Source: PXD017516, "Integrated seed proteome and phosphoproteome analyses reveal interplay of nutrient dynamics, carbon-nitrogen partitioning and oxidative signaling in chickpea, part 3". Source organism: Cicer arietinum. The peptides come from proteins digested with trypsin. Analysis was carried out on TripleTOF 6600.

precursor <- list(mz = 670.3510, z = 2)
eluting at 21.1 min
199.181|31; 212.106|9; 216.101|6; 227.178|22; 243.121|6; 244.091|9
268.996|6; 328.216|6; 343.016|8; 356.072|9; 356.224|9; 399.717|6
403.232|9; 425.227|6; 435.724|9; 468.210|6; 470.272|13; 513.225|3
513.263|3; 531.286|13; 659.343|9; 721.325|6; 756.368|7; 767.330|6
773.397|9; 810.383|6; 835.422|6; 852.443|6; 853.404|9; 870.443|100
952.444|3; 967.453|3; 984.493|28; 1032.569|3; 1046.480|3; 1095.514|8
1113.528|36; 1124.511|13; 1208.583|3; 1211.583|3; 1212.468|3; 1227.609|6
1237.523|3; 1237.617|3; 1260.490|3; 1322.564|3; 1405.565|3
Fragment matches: 199.181 (a2), 227.178 (b2), 356.224 (b3), 403.232 (y3), 435.724 (y7^2), 531.286 (y4), 659.343 (y5), 756.368 (y6-NH3), 773.397 (y6), 852.443 (y7-H2O), 853.404 (y7-NH3), 870.443 (y7), 967.453 (y8-NH3), 984.493 (y8), 1095.514 (y9-H2O), 1113.528 (y9), 1208.583 (y10-H2O)
Plausible peptides:
#1 ILENPNQQLDR (almost certain)
Modifications: none
Formula: C56H94N18O20
Monoisotopic mass: 1338.6892 Da
Error: -1.3 ppm
Matched intensity: 65%
Backbone bonds with an ion: 7 of 10
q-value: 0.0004
Protein match: Pre-mRNA-processing factor 39 isoform X4 (LOC101501466, A0A3Q7XNU4)
Location: 318-328
Species: Cicer arietinum
Order not fixed by the main ion series: L9-R11